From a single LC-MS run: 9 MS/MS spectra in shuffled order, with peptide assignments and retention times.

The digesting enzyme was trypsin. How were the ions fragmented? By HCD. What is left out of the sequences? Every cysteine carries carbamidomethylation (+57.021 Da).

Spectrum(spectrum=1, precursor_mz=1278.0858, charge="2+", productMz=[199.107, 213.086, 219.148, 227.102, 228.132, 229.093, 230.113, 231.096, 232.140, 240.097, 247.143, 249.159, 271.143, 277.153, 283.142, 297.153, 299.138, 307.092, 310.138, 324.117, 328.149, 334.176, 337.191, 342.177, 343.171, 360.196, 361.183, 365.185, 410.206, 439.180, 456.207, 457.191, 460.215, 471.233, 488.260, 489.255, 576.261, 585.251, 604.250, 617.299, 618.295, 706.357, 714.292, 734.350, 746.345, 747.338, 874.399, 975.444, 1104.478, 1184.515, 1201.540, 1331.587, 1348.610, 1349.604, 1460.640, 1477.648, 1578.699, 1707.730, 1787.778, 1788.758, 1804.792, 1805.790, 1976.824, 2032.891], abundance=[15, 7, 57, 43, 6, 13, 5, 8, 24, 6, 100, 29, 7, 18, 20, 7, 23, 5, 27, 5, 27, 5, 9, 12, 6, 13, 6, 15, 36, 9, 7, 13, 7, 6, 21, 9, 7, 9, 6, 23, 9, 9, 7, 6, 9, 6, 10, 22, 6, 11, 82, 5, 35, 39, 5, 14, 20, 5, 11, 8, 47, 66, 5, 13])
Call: VFYLGGNPETEFPETQEEQQGR
Estimated confidence: 99%
Marked peaks: 232.140 y_2; 360.196 y_3; 488.260 y_4; 617.299 y_5; 746.345 y_6; 874.399 y_7; 975.444 y_8; 1201.540 y_10; 1348.610 y_11; 1477.648 y_12; 1578.699 y_13; 1707.730 y_14; 1804.792 y_15; 2032.891 y_18; 247.143 b_2; 410.206 b_3; 343.171 y_3-NH3; 471.233 y_4-NH3; 1184.515 y_10-NH3; 1331.587 y_11-NH3; 1787.778 y_15-NH3; 734.350 b_7-NH3; 219.148 a_2; 199.107 int. PE-CO; 213.086 int. ET-H2O; 227.102 int. PE; 228.132 int. LGG; 229.093 int. GGN; 230.113 int. TQ; 231.096 int. ET; 249.159 int. YL-CO; 277.153 int. YL; 310.138 int. PET-H2O; 328.149 int. PET; 334.176 int. YLG; 342.177 int. LGGN; 456.207 int. PETQ; 457.191 int. PETE; 585.251 int. PETQE; 714.292 int. PETQEE; 1349.604 y_11 isotope; 1805.790 y_15 isotope
RT: 54.4 min

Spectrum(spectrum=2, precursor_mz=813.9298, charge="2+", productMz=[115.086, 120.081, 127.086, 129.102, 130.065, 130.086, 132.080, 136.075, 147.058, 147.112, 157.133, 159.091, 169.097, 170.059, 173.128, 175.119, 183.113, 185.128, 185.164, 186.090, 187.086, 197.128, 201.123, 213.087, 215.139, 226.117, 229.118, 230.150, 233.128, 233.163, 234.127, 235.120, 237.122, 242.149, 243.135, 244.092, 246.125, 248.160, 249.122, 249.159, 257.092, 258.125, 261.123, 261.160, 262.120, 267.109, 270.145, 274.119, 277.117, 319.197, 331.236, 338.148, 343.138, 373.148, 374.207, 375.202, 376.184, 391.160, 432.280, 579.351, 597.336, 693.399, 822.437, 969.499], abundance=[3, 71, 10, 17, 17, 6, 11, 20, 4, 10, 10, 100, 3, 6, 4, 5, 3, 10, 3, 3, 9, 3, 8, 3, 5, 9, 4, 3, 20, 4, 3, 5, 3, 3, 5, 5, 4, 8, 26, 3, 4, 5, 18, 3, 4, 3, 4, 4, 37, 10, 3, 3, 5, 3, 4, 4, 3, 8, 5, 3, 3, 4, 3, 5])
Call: LAWSSLFENFLATK
Estimated confidence: 99%
Marked peaks: 147.112 y_1; 248.160 y_2; 319.197 y_3; 432.280 y_4; 579.351 y_5; 693.399 y_6; 822.437 y_7; 969.499 y_8; 185.128 b_2; 129.102 y_1-H2O; 130.086 y_1-NH3; 230.150 y_2-H2O; 157.133 a_2; 173.128 int. SL-CO; 183.113 int. SL-H2O; 201.123 int. SL; 233.163 int. LF-CO; 244.092 int. EN; 246.125 int. WS-CO; 249.122 int. FE-CO; 258.125 int. AW; 261.160 int. LF; 262.120 int. NF; 274.119 int. WS; 277.117 int. FE; 373.148 int. FEN-H2O; 375.202 int. NFL; 391.160 int. FEN; 120.081 immonium F; 159.091 immonium W
RT: 72.4 min

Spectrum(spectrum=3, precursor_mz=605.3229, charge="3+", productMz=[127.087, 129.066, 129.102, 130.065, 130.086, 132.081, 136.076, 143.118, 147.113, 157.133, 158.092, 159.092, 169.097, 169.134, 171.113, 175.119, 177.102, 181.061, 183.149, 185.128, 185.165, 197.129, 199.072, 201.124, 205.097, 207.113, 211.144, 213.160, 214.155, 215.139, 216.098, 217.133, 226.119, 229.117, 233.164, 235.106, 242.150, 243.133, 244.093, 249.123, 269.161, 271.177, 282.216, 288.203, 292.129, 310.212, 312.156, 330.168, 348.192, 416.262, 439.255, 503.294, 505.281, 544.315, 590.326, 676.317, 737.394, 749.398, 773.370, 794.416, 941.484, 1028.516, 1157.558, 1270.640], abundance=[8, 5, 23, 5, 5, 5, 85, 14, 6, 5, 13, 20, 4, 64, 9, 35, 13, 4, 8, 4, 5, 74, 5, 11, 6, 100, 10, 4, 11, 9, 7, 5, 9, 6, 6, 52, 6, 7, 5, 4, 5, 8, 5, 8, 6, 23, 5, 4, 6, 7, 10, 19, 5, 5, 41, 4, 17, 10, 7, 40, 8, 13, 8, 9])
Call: AYLPVIESFGFSSQLR
Estimated confidence: 99%
Marked peaks: 175.119 y_1; 288.203 y_2; 416.262 y_3; 503.294 y_4; 590.326 y_5; 737.394 y_6; 794.416 y_7; 941.484 y_8; 1028.516 y_9; 1157.558 y_10; 1270.640 y_11; 235.106 b_2; 348.192 b_3; 544.315 b_5; 158.092 y_1-NH3; 271.177 y_2-NH3; 207.113 a_2; 169.134 int. PV-CO; 177.102 int. FG-CO; 183.149 int. LP-CO; 185.165 int. VI-CO; 197.129 int. PV; 205.097 int. FG; 211.144 int. LP; 213.160 int. VI; 214.155 int. QL-CO; 215.139 int. IE-CO; 216.098 int. SQ; 242.150 int. QL; 243.133 int. IE; 292.129 int. SFG; 310.212 int. LPV; 312.156 int. IES-H2O; 330.168 int. IES; 439.255 int. PVIE; 136.076 immonium Y
RT: 67.1 min

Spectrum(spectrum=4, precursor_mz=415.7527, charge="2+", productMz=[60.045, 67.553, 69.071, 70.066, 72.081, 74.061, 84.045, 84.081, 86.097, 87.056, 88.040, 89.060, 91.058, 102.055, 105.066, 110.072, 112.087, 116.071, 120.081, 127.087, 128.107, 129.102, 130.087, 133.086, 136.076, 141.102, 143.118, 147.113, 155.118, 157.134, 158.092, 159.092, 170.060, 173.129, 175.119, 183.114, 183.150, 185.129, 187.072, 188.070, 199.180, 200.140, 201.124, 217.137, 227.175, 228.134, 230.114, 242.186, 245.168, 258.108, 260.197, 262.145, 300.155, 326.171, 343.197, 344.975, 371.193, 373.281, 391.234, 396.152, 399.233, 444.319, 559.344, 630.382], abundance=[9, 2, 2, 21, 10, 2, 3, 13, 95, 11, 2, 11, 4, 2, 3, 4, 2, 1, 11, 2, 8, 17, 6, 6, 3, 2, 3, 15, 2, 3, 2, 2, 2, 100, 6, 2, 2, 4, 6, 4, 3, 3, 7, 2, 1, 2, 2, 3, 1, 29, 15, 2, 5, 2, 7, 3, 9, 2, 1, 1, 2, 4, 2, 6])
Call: SIADALLK
Estimated confidence: 99%
Marked peaks: 147.113 y_1; 260.197 y_2; 373.281 y_3; 444.319 y_4; 559.344 y_5; 630.382 y_6; 201.124 b_2; 129.102 y_1-H2O; 130.087 y_1-NH3; 242.186 y_2-H2O; 183.114 b_2-H2O; 60.045 a_1; 173.129 a_2; 157.134 int. IA-CO; 185.129 int. IA; 187.072 int. AD; 199.180 int. LL-CO; 227.175 int. LL; 258.108 int. ADA; 300.155 int. IAD; 371.193 int. IADA; 84.081 immonium K-NH3; 86.097 immonium L/I; 88.040 immonium D
RT: 36.1 min

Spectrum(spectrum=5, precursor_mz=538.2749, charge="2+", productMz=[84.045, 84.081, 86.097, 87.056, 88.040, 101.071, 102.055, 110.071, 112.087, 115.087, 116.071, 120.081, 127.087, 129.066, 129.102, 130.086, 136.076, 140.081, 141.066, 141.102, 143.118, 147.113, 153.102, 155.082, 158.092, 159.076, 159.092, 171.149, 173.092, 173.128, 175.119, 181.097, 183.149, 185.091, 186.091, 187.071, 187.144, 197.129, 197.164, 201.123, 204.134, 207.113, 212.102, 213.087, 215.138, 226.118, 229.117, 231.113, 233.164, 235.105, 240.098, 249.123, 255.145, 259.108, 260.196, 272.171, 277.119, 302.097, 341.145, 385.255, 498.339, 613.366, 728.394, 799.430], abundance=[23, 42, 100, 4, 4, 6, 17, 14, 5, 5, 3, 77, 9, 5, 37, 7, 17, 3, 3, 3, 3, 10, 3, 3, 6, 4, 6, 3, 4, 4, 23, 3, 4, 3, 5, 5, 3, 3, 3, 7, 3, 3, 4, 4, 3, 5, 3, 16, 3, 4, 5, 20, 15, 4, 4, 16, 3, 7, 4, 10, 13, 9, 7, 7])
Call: EFADDILPR
Estimated confidence: 99%
Marked peaks: 175.119 y_1; 272.171 y_2; 385.255 y_3; 498.339 y_4; 613.366 y_5; 728.394 y_6; 799.430 y_7; 277.119 b_2; 158.092 y_1-NH3; 255.145 y_2-NH3; 259.108 b_2-H2O; 102.055 a_1; 249.123 a_2; 159.076 int. AD-CO; 187.071 int. AD; 201.123 int. DI-CO; 229.117 int. DI; 302.097 int. ADD; 84.045 immonium E-H2O; 86.097 immonium L/I; 88.040 immonium D; 112.087 immonium R-NH3; 120.081 immonium F
RT: 41.8 min

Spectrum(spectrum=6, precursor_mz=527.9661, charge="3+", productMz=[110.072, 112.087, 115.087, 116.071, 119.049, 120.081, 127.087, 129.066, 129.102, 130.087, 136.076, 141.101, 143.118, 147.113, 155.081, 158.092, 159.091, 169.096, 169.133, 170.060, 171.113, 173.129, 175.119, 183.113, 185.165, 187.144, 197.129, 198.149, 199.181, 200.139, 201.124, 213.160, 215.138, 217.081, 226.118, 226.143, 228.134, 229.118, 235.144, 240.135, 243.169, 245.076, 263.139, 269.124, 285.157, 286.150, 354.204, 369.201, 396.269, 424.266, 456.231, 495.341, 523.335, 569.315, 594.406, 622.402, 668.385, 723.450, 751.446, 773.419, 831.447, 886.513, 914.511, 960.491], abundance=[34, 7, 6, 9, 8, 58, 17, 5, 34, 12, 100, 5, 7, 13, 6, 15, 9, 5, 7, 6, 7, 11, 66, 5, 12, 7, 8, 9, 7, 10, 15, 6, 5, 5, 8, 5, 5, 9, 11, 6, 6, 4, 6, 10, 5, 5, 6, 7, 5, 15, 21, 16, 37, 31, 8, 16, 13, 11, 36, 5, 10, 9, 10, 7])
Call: RVPAVVEYVLSGHR
Estimated confidence: 99%
Marked peaks: 175.119 y_1; 369.201 y_3; 456.231 y_4; 569.315 y_5; 668.385 y_6; 831.447 y_7; 960.491 y_8; 424.266 b_4; 523.335 b_5; 622.402 b_6; 751.446 b_7; 914.511 b_8; 158.092 y_1-NH3; 120.081 b_2-NH3^2; 396.269 a_4; 495.341 a_5; 594.406 a_6; 723.450 a_7; 886.513 a_8; 141.101 int. PA-CO; 143.118 int. AV-CO; 169.096 int. PA; 169.133 int. VP-CO; 171.113 int. AV; 173.129 int. LS-CO; 183.113 int. LS-H2O; 185.165 int. VL-CO; 197.129 int. VP; 201.124 int. LS; 213.160 int. VL; 229.118 int. VE; 235.144 int. YV-CO; 263.139 int. YV; 110.072 immonium H; 112.087 immonium R-NH3; 136.076 immonium Y
RT: 45.9 min

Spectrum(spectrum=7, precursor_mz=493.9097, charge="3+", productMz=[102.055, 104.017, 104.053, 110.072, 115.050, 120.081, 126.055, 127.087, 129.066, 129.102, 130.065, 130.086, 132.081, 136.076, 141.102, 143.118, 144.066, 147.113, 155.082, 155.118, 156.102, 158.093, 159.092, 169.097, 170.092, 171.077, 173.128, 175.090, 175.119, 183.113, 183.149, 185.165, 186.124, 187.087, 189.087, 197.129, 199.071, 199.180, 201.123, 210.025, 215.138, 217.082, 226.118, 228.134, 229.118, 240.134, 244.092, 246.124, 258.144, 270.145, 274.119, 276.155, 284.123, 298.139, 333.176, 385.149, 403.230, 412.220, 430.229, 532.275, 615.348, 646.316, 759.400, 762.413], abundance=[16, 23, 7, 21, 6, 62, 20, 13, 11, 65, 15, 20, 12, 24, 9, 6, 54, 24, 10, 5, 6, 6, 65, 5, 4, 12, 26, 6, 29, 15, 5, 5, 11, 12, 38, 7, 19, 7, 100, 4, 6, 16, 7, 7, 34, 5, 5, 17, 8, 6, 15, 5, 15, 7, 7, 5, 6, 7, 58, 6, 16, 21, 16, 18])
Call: DTVESWFGKPGEK
Estimated confidence: 99%
Marked peaks: 147.113 y_1; 276.155 y_2; 333.176 y_3; 430.229 y_4; 615.348 y_6; 762.413 y_7; 217.082 b_2; 129.102 y_1-H2O; 130.086 y_1-NH3; 258.144 y_2-H2O; 412.220 y_4-H2O; 199.071 b_2-H2O; 298.139 b_3-H2O; 189.087 a_2; 284.123 int. PGE; 102.055 immonium E; 120.081 immonium F; 159.092 immonium W
RT: 36.1 min

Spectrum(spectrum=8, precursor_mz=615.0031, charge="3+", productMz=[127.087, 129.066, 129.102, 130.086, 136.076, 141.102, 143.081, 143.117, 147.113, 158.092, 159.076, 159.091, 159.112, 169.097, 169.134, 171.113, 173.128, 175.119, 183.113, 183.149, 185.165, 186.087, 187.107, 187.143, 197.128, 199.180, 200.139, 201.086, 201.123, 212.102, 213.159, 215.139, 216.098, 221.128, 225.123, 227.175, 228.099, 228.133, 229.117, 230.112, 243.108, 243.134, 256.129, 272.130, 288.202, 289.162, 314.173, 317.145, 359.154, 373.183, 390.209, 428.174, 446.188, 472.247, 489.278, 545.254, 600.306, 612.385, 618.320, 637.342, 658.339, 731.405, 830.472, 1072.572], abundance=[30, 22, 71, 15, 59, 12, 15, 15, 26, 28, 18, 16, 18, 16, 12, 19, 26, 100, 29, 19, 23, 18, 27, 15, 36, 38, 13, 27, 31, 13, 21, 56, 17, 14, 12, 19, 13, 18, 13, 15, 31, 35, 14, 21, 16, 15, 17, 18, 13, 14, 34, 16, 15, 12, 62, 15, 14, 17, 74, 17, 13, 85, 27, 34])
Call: VSSAAEIIGGQVLEVTNR
Estimated confidence: 99%
Marked peaks: 175.119 y_1; 289.162 y_2; 390.209 y_3; 489.278 y_4; 618.320 y_5; 731.405 y_6; 830.472 y_7; 1072.572 y_10; 187.107 b_2; 545.254 b_6; 658.339 b_7; 158.092 y_1-NH3; 373.183 y_3-NH3; 472.247 y_4-NH3; 600.306 y_5-H2O; 169.097 b_2-H2O; 256.129 b_3-H2O; 159.112 a_2; 212.102 int. SAA-H2O; 228.133 int. IGG; 230.112 int. SAA; 243.108 int. GGQ; 314.173 int. AEI; 317.145 int. SSAA; 359.154 int. SAAE
RT: 56.7 min

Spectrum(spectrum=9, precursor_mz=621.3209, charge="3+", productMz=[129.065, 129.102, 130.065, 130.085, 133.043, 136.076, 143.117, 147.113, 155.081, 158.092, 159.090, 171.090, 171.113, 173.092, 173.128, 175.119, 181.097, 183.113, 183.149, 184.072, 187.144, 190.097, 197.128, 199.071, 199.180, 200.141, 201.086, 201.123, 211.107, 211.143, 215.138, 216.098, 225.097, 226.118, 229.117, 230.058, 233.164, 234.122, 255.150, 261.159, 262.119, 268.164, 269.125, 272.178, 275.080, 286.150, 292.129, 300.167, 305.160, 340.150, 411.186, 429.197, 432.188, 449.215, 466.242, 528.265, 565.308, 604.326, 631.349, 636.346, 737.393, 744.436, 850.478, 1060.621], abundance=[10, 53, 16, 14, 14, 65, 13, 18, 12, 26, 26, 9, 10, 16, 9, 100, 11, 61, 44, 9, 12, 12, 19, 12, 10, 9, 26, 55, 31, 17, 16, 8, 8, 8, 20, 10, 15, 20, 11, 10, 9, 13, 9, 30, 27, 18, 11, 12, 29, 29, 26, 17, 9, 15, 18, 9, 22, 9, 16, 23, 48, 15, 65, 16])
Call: EVEAVCNPIITAVYQR
Estimated confidence: 99%
Marked peaks: 175.119 y_1; 466.242 y_3; 565.308 y_4; 636.346 y_5; 737.393 y_6; 850.478 y_7; 1060.621 y_9; 229.117 b_2; 429.197 b_4; 528.265 b_5; 158.092 y_1-NH3; 286.150 y_2-NH3; 449.215 y_3-NH3; 211.107 b_2-H2O; 340.150 b_3-H2O; 411.186 b_4-H2O; 201.123 a_2; 143.117 int. AV-CO; 155.081 int. TA-H2O; 171.113 int. AV; 173.092 int. TA; 183.149 int. PI-CO; 187.144 int. IT-CO; 197.128 int. IT-H2O; 201.086 int. EA; 211.143 int. PI; 215.138 int. IT; 275.080 int. CN; 292.129 int. YQ; 133.043 immonium C(cam); 136.076 immonium Y
RT: 54.0 min